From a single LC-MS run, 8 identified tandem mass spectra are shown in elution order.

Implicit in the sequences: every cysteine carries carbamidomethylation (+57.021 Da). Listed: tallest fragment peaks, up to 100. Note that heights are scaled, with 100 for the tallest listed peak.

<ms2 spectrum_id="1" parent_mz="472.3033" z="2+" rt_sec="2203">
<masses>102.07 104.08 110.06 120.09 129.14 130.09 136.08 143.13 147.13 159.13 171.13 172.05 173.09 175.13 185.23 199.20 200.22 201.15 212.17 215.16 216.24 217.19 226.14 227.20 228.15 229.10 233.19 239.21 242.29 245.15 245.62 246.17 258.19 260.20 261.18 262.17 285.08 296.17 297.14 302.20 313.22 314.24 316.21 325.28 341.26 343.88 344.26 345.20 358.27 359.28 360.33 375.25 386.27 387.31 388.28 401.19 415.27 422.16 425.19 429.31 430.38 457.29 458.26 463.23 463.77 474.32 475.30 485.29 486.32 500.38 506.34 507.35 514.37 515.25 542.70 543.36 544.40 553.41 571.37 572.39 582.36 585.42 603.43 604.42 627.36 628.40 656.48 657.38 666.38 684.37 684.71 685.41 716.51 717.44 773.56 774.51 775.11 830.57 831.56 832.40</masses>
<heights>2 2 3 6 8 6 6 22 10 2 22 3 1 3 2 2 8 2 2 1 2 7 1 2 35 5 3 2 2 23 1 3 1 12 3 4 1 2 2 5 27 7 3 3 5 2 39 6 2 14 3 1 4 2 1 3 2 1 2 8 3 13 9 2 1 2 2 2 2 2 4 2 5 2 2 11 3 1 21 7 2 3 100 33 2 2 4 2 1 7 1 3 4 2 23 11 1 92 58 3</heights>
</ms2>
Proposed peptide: IGGIPFVLK
Est. probability: 99%
Chemical formula: C47H78N10O10
Monoisotopic mass: 942.5902 Da
Mass error: +1.9 ppm
Intensity explained: 62%
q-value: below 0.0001
Marked peaks: y1 +K = 147.13, y2 +L = 260.20, y3 +V = 359.28, y4 +F = 506.34, y5 +P = 603.43, y5^2 = 302.20, y6 +I = 716.51, y7 +G = 773.56, y8 +G = 830.57, b2 +IG = 171.13, b3 +G = 228.15, b7 = 684.37, y1-18 = 129.14, a2 = 143.13, a3 = 200.22, a4 = 313.22, immonium F = 120.09, y3 iso1 = 360.33, y4 iso1 = 507.35, y5 iso1 = 604.42, y6 iso1 = 717.44, y7 iso1 = 774.51, y8 iso1 = 831.56

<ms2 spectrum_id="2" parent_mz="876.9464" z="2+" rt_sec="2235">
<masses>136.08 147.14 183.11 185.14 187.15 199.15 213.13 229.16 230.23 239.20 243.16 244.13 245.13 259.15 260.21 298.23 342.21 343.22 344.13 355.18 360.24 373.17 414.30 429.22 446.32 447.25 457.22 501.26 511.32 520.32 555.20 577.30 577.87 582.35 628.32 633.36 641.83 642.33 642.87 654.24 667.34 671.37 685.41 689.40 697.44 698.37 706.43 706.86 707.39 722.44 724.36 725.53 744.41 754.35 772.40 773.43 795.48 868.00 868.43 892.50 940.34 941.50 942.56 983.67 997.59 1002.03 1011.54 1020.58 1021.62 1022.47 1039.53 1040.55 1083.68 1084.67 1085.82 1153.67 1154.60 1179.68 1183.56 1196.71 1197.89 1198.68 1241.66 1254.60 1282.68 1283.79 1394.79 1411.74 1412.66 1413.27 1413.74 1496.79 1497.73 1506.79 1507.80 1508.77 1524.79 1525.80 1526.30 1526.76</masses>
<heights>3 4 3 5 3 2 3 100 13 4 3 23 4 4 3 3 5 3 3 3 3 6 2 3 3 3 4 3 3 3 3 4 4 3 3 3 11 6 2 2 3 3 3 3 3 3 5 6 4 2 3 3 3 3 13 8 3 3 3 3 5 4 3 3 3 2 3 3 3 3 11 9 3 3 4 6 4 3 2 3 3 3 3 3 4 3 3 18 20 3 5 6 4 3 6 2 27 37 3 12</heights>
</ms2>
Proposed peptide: FGLETHSPAVNEEIPI
Est. probability: 99%
Chemical formula: C79H121N19O26
Monoisotopic mass: 1751.8730 Da
Mass error: +3.0 ppm
Intensity explained: 48%
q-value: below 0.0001
Marked peaks: y2 +PI = 229.16, y3 +I = 342.21, b4 = 447.25, b6 +TH = 685.41, b7 +S = 772.40, b10 +PAV = 1039.53, b11 +N = 1153.67, b12 +E = 1282.68, b12^2 = 641.83, b13 +E = 1411.74, b14 +I = 1524.79, y5-18 = 582.35, y7-18 = 795.48, b2-18 = 187.15, b4-18 = 429.22, b6-18 = 667.34, b7-18 = 754.35, b10-18 = 1021.62, b14-18 = 1506.79, b14-17 = 1507.80, a5 = 520.32, a7 = 744.41, a10 = 1011.54, a12 = 1254.60, a14 = 1496.79, b10 iso1 = 1040.55, b11 iso1 = 1154.60, b12 iso1 = 1283.79, b13 iso1 = 1412.66, b14-17 iso1 = 1508.77

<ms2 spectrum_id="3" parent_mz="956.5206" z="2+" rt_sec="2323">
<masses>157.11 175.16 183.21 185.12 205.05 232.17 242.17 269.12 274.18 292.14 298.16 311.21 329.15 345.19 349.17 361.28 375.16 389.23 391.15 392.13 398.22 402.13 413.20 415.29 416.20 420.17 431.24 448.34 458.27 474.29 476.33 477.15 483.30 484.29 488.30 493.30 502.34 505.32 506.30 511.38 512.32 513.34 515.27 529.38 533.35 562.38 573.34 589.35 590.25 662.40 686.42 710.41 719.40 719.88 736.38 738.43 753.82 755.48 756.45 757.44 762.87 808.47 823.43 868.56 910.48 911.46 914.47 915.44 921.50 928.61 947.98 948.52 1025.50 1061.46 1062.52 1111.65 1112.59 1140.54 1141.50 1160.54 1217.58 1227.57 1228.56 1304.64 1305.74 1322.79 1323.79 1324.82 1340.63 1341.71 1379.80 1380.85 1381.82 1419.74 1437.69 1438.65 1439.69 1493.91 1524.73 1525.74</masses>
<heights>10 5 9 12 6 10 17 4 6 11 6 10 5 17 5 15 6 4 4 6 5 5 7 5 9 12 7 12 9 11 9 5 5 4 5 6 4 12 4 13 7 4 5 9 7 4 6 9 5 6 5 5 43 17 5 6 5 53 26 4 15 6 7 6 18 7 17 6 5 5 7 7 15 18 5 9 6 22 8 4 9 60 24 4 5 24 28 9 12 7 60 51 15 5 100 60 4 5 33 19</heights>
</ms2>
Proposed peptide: FGGSAIGPNGVSIPEIIQR
Est. probability: 99%
Chemical formula: C85H138N24O26
Monoisotopic mass: 1911.0214 Da
Mass error: +2.7 ppm
Intensity explained: 31%
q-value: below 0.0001
Marked peaks: y1 +R = 175.16, y3 +IQ = 416.20, y4 +I = 529.38, y6 +PE = 755.48, y7 +I = 868.56, y10 +GVS = 1111.65, y12 +PN = 1322.79, y13 +G = 1379.80, b2 +FG = 205.05, b4 +GS = 349.17, b5 +A = 420.17, b6 +I = 533.35, y1-18 = 157.11, y3-18 = 398.22, y4-18 = 511.38, y12-18 = 1304.64, y12-17 = 1305.74, b5-18 = 402.13, b6-18 = 515.27, b13-17 = 1140.54, a5 = 392.13, a6 = 505.32, a7 = 562.38, y6 iso1 = 756.45, y10 iso1 = 1112.59, b13-17 iso1 = 1141.50, y13 iso1 = 1380.85

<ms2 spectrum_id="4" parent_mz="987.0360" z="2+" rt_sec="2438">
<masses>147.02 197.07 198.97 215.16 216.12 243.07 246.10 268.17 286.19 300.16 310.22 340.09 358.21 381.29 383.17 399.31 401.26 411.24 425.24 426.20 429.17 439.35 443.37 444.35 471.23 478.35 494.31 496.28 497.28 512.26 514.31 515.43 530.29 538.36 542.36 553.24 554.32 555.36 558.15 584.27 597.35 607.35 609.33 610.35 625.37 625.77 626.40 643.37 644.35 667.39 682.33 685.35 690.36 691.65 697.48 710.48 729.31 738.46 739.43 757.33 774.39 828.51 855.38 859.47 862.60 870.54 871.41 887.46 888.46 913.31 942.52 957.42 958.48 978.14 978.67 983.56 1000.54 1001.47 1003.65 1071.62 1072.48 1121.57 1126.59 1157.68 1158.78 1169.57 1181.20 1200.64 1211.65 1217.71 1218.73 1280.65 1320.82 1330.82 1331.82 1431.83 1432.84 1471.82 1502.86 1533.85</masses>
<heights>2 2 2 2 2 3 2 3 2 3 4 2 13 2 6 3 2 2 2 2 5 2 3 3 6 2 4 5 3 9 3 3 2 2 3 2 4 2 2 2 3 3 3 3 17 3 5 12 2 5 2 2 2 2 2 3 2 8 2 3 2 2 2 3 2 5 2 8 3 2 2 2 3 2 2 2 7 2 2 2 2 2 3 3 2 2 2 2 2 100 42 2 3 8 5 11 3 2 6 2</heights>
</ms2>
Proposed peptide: IEDIATIPYENAQALIAK
Est. probability: 98%
Chemical formula: C89H145N21O29
Monoisotopic mass: 1972.0517 Da
Mass error: +2.9 ppm
Intensity explained: 53%
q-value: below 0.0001
Marked peaks: y4 = 444.35, y5 +A = 515.43, y8 +NAQ = 828.51, y11 +PYE = 1217.71, y11^2 = 609.33, y13 +TI = 1431.83, y14 +A = 1502.86, b2 +IE = 243.07, b3 +D = 358.21, b4 +I = 471.23, b5 +A = 542.36, b6-18 = 625.37, b7-18 = 738.46, a4 = 443.37, a5 = 514.31, b6 or y6 = 643.37, p-18^2 = 978.14, y11 iso1 = 1218.73, y13 iso1 = 1432.84

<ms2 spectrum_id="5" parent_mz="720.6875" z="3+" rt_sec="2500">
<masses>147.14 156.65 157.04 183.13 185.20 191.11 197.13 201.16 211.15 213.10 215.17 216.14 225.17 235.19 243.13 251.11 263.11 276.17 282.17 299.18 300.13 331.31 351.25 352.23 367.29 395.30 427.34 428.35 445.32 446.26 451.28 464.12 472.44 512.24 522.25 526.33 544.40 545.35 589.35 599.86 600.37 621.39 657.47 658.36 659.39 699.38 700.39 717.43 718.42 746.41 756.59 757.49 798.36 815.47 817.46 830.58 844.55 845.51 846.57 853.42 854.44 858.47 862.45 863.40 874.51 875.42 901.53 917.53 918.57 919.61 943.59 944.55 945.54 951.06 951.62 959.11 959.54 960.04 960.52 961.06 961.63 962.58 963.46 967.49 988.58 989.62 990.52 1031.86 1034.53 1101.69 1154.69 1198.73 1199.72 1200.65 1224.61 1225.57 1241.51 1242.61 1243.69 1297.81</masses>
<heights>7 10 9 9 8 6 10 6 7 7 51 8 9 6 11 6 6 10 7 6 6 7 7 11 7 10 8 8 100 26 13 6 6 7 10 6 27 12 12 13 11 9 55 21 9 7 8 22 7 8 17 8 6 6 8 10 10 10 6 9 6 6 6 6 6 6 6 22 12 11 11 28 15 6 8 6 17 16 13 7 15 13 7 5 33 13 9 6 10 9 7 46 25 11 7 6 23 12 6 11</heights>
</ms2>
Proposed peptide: SMGLFQNGGYADYVLVPNSK
Est. probability: 90%
Chemical formula: C97H146N24O30S
Monoisotopic mass: 2159.0357 Da
Mass error: +2.3 ppm
Intensity explained: 35%
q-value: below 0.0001
Marked peaks: y1 +K = 147.14, y4 +PNS = 445.32, y5 +V = 544.40, y6 +L = 657.47, y7 +V = 756.59, y8 +Y = 919.61, y9 +D = 1034.53, b3 +SMG = 276.17, b12 = 1241.51, b12^2 = 621.39, b16^2 = 858.47, y3-17 = 331.31, y4-18 = 427.34, y4-17 = 428.35, y5-18 = 526.33, y8-18 = 901.53, b2-18 = 201.16, b8-18 = 817.46, b9-18 = 874.51, b9-17 = 875.42, b12-17 = 1224.61, a2 = 191.11, y4 iso1 = 446.26, y5 iso1 = 545.35, y6 iso1 = 658.36, y7 iso1 = 757.49, b12-17 iso1 = 1225.57, b12 iso1 = 1242.61

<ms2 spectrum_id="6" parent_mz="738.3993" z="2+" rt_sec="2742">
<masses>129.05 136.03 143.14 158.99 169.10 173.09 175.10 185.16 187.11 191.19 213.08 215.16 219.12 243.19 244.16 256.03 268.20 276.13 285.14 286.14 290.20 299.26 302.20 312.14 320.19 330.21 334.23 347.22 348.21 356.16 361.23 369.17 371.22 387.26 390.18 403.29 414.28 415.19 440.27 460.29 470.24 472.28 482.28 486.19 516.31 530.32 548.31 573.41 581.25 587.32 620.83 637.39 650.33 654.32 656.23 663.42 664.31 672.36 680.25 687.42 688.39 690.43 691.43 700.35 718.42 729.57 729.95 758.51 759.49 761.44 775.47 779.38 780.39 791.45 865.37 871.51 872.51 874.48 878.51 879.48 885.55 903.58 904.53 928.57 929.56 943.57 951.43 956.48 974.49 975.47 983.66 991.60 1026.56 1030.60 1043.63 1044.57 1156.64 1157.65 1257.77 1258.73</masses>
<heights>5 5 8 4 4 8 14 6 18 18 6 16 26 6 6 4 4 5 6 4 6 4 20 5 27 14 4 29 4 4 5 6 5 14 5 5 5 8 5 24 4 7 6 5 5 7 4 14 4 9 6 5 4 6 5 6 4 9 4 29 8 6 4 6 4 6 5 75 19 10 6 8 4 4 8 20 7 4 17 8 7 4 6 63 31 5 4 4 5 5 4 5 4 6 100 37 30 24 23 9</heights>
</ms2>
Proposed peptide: FATLDGLANIIGDR
Est. probability: 99%
Chemical formula: C65H106N18O21
Monoisotopic mass: 1474.7780 Da
Mass error: +4.1 ppm
Intensity explained: 65%
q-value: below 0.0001
Marked peaks: y1 +R = 175.10, y2 +D = 290.20, y3 +G = 347.22, y4 +I = 460.29, y5 +I = 573.41, y6 +N = 687.42, y7 +A = 758.51, y8 +L = 871.51, y9 +G = 928.57, y10 +D = 1043.63, y11 +L = 1156.64, y12 +T = 1257.77, b2 +FA = 219.12, b3 +T = 320.19, b5 +LD = 548.31, b7 +GL = 718.42, b9 +AN = 903.58, y3-17 = 330.21, y10-17 = 1026.56, b3-18 = 302.20, b4-18 = 415.19, b5-18 = 530.32, b6-18 = 587.32, b7-18 = 700.35, b9-18 = 885.55, a2 = 191.19, a7 = 690.43, a8 = 761.44, y6 iso1 = 688.39, y7 iso1 = 759.49, y8 iso1 = 872.51, y9 iso1 = 929.56, y10 iso1 = 1044.57, y11 iso1 = 1157.65, y12 iso1 = 1258.73

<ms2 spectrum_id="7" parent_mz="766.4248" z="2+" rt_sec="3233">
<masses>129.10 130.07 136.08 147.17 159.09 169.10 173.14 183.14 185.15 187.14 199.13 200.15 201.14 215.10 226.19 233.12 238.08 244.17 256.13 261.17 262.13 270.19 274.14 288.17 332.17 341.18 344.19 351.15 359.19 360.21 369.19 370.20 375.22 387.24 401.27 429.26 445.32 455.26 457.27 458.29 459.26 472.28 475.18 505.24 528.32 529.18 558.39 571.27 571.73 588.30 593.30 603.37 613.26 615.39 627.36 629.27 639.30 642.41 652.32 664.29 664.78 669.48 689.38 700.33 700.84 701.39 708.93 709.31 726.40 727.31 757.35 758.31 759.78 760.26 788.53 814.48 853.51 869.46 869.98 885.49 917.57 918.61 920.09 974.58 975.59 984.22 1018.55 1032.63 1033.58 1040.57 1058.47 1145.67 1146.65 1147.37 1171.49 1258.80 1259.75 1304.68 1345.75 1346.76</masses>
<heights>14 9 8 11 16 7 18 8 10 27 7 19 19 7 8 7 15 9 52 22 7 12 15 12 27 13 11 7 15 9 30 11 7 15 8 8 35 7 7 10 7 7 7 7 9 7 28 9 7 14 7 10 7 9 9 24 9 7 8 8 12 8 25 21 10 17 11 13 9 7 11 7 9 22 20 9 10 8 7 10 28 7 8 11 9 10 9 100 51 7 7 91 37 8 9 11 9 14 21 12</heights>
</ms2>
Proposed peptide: VSSIIDEVMLLANK
Est. probability: 99%
Chemical formula: C67H118N16O22S
Monoisotopic mass: 1530.8327 Da
Mass error: +1.5 ppm
Intensity explained: 54%
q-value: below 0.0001
Marked peaks: y1 +K = 147.17, y2 +N = 261.17, y3 +A = 332.17, y4 +L = 445.32, y5 +L = 558.39, y6 +M = 689.38, y7 +V = 788.53, y8 +E = 917.57, y9 +D = 1032.63, y10 +I = 1145.67, y11 +I = 1258.80, y12 +S = 1345.75, b2 +VS = 187.14, b3 +S = 274.14, b4 +I = 387.24, b6 +ID = 615.39, b9 +EVM = 974.58, y1-18 = 129.10, y2-17 = 244.17, b2-18 = 169.10, b3-18 = 256.13, b4-18 = 369.19, b7-18 = 726.40, a2 = 159.09, a4 = 359.19, a5 = 472.28, p-18^2 = 757.35, b4-18 iso1 = 370.20, y8 iso1 = 918.61, y9 iso1 = 1033.58, y10 iso1 = 1146.65, y11 iso1 = 1259.75, y12 iso1 = 1346.76

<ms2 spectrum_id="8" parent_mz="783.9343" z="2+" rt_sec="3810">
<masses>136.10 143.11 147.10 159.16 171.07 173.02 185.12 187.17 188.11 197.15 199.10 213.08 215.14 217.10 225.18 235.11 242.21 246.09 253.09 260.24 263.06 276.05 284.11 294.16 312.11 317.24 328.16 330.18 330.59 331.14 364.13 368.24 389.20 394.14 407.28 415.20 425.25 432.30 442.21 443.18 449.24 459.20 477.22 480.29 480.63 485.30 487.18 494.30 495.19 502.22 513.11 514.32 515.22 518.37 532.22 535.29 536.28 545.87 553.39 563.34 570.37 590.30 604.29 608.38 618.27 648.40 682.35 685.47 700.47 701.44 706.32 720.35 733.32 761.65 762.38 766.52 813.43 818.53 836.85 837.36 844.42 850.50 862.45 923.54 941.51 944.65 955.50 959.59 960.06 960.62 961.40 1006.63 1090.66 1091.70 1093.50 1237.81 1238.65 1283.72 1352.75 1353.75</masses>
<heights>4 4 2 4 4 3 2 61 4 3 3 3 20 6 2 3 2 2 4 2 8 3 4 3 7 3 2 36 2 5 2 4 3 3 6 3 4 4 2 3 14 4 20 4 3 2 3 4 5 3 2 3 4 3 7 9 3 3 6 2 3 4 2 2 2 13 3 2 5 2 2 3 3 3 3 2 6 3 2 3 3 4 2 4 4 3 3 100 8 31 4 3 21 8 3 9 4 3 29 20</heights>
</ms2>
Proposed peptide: TIDFMPTILQFLK
Est. probability: 99%
Chemical formula: C75H119N15O19S
Monoisotopic mass: 1565.8527 Da
Mass error: +0.8 ppm
Intensity explained: 58%
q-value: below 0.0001
Marked peaks: y1 +K = 147.10, y2 +L = 260.24, y3 +F = 407.28, y4 +Q = 535.29, y5 +L = 648.40, y8 +PTI = 959.59, y9 +M = 1090.66, y10 +F = 1237.81, y11 +D = 1352.75, b2 +TI = 215.14, b3 +D = 330.18, b4 +F = 477.22, b5 +M = 608.38, y2-18 = 242.21, b2-18 = 197.15, b3-18 = 312.11, b4-18 = 459.20, b5-18 = 590.30, a2 = 187.17, a4 = 449.24, y4 iso1 = 536.28, y9 iso1 = 1091.70, y10 iso1 = 1238.65, y11 iso1 = 1353.75

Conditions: Biological source: Nitrosopumilus maritimus SCM1. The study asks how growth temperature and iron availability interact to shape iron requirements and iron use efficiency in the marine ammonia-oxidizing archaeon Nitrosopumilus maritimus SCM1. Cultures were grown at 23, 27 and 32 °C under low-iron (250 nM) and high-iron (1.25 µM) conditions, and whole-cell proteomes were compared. Sample conditions: strain: SCM1; material: whole cells; medium: trace metal clean medium with 1 mM ammonia. Proteins were cut into peptides with trypsin. Instrument | Orbitrap Fusion. Fragment masses are of low resolution, good to about 0.5 m/z.